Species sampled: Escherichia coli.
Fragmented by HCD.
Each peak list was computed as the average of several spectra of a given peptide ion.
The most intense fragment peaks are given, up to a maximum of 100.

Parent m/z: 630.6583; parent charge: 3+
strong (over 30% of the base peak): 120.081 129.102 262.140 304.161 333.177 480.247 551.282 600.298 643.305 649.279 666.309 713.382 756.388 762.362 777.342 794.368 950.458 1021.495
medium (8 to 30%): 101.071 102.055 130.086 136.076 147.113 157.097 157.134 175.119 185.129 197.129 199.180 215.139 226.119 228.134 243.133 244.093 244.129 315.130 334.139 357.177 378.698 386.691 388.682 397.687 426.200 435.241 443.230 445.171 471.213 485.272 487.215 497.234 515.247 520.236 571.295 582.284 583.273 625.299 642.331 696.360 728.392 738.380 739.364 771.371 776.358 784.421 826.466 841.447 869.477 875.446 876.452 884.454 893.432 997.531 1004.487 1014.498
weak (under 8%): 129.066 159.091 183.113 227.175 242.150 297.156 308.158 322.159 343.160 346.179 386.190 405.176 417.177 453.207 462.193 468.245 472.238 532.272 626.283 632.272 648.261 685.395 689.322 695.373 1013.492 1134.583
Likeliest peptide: [Carbamyl]-LDKDQLIAGVQDAFADK (95%)
Modifications: carbamylation on the N-terminus | Intensity explained: 67% | Bonds covered: 14 of 16 | Protein: FKBP-type peptidyl-prolyl cis-trans isomerase FkpA (fkpA, P45523) | Residues the ladder does not order: D2-D4
Peak annotations:
147.113: y1
262.140: y2
333.177: y3
480.247: y4
551.282: y5
666.309: y6
794.368: y7
397.687: y7^2
893.432: y8
950.458: y9
1021.495: y10
1134.583: y11
157.097: b1
515.247: b4
643.305: b5
322.159: b5^2
756.388: b6
378.698: b6^2
869.477: b7
435.241: b7^2
997.531: b9
130.086: y1-NH3
649.279: y6-NH3
776.358: y7-H2O
777.342: y7-NH3
388.682: y7-H2O^2
497.234: b4-H2O
625.299: b5-H2O
626.283: b5-NH3
738.380: b6-H2O
739.364: b6-NH3
129.102: a1
244.129: a2
728.392: a6
129.066: internal AG
157.134: internal IA-CO
185.129: internal IA
199.180: internal LI-CO
227.175: internal LI
228.134: internal VQ
242.150: internal QL
244.093: internal DQ
315.130: internal QDA
334.139: internal DAF
343.160: internal VQD
357.177: internal DQL
405.176: internal DAFA
462.193: internal QDAF
485.272: internal KDQL
487.215: internal DKDQ
101.071: immonium Q
120.081: immonium F